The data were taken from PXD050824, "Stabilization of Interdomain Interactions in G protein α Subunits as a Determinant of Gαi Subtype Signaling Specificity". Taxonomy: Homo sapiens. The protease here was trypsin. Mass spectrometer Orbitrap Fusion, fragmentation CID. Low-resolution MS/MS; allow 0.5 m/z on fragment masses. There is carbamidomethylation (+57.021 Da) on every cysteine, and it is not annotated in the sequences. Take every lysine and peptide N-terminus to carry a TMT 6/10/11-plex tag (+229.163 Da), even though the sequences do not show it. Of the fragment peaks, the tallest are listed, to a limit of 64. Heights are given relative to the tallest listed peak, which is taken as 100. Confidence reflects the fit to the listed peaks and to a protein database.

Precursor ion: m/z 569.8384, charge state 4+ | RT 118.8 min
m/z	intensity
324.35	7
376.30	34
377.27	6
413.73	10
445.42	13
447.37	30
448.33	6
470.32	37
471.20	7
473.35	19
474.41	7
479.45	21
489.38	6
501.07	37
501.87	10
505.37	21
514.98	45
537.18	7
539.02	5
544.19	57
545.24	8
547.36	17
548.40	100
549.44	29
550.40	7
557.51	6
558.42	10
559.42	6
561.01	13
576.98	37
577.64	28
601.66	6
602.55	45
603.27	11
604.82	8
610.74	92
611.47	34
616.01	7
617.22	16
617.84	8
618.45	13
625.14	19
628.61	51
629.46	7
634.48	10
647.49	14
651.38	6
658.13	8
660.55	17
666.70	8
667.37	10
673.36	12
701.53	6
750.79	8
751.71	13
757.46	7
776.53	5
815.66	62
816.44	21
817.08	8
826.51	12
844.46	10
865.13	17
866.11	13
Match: LEGDLSLADKEVTAK
Reliability: 90%
Also possible: LEGDLSLAEKDVTAK - 5%
Different peptides fit this precursor.
Mods: only the fixed ones
Formula: C92[13C]12H177N20[15N]3O32
Matched intensity: 43%
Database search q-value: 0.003
Source protein: Protein AHNAK2 (AHNAK2, Q8IVF2)
Position in protein: 815-829
Taxon: Homo sapiens
Precursor neutral mass: 2275.324 Da
Identified fragments, assuming the first:
- y4++, 324.35
- y1, 376.30
- y1 iso1, 377.27
- y2, 447.37
- y2 iso1, 448.33
- b7-H2O++, 470.32
- b7++, 479.45
- b8++, 514.98
- y3, 548.40
- y3 iso1, 549.44
- y13+++, 602.55
- y7++, 625.14
- y4, 647.49
- y8++, 660.55
- b5, 757.46
- y5, 776.53
- b11++, 815.66
- y11++, 817.08
- b6-H2O, 826.51
- b6, 844.46
- b12++, 865.13